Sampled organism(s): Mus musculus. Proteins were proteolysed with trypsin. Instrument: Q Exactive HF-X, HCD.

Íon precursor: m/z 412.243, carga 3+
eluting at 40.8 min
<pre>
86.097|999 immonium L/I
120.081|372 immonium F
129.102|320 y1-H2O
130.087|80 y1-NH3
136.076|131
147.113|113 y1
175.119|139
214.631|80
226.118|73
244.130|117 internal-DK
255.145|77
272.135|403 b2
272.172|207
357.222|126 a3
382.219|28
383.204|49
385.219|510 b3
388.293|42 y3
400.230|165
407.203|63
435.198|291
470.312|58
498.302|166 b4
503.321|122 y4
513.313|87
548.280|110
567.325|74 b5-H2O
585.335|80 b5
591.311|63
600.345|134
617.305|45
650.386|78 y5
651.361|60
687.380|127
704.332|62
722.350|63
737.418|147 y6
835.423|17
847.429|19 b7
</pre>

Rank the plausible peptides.
  RDILSFDKIK | very strong, 99%
Probably co-isolated: RDYLSSLQPR (3+), giving 175.119: y1, 272.172: y2, 400.230: y3, 435.198: b3, 513.313: y4, 548.280: b4, 600.345: y5, 687.380: y6, 722.350: b6